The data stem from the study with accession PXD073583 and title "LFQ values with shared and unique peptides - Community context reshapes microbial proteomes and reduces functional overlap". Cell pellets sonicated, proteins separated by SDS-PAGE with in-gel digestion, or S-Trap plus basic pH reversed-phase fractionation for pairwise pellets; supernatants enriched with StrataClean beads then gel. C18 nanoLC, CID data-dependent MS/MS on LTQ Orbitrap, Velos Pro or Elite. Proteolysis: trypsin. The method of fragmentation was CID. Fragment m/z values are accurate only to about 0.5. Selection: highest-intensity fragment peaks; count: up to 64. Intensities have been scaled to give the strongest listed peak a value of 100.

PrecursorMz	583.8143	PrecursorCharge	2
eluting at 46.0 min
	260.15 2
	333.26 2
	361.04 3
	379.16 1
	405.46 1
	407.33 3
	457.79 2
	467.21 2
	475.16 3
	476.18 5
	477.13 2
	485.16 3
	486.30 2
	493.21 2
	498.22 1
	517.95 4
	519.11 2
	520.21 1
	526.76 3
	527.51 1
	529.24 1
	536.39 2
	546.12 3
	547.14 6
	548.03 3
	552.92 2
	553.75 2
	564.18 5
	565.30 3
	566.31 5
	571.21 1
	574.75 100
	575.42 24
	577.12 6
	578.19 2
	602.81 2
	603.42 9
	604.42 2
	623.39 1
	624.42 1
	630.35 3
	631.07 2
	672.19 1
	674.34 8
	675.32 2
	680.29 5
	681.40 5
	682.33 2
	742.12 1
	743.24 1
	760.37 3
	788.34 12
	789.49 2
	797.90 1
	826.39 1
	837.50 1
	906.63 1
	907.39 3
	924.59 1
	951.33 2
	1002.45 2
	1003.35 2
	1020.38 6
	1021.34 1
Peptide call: GGTYNAPVFLK (prob. 0.99)
Modified residues: none; Elemental formula: C55H83N13O15; Backbone bonds with an ion: 7 of 10; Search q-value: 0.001; From protein: Listeria/Bacterioides repeat-containing protein (SAMN02745229_03511, A0A1M6DFM6); Neutral mass: 1165.614 Da; Residues whose order the peaks leave open: T3-Y4, P7-V8
Identified fragments: 260.15 is y2, 361.04 is b4-H2O, 407.33 is y3, 475.16 is b5-H2O, 493.21 is b5, 526.76 is y9^2+, 546.12 is b6-H2O, 547.14 is b6-NH3, 548.03 is b6-NH3 isotope, 564.18 is b6, 574.75 is precursor-H2O^2+, 603.42 is y5, 604.42 is y5 isotope, 674.34 is y6, 675.32 is y6 isotope, 760.37 is b8, 788.34 is y7, 789.49 is y7 isotope, 907.39 is b9, 1003.35 is b10-NH3, 1020.38 is b10, 1021.34 is b10 isotope